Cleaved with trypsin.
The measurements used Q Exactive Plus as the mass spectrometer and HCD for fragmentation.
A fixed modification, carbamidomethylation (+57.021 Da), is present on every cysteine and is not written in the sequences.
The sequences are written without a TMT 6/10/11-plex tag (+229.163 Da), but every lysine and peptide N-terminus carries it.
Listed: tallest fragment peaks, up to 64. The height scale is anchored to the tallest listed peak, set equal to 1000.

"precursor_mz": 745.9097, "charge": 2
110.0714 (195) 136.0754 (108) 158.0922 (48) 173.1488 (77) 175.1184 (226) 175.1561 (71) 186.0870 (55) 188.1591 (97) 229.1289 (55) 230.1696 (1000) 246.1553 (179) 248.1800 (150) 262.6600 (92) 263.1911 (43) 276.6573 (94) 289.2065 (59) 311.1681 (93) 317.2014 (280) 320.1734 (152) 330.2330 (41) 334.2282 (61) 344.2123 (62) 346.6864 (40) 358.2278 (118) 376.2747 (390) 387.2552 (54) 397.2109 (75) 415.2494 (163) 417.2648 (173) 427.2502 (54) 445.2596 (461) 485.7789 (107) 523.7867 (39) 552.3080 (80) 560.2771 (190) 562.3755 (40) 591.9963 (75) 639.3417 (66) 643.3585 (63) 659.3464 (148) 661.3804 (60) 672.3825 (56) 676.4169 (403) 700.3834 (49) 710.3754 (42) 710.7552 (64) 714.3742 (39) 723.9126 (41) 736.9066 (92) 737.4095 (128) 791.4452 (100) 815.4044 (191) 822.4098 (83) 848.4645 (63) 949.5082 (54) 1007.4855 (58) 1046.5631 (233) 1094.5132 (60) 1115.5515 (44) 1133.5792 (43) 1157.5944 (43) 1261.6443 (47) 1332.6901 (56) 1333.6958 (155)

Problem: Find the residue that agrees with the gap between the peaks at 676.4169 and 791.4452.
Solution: The gap comes to 115.0283. The residue that fits is asparagine (N) with deamidation, residue mass 115.0269.

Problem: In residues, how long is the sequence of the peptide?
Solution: It has 11 residues.

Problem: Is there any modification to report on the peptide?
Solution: Yes: deamidation on N6.

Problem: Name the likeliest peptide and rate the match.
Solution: SQPGTN[+0.9840]GGSVK
Confidence: very likely, 95%

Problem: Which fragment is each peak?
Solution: 230.17 tag ion, 289.21 a1, 317.20 b1, 376.27 y1, 417.26 a2, 427.25 b2-H2O, 445.26 b2, 523.79 y9^2, 562.38 y3, 672.38 a5, 676.42 y5, 700.38 b5, 736.91 precursor-H2O^2, 737.41 precursor-H2O^2+i, 791.45 y6, 815.40 b6, 949.51 y8, 1046.56 y9, 1115.55 b10, 1157.59 y10-NH3

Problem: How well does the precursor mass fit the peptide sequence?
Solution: Expected m/z 745.9144; deviation -6.3 ppm.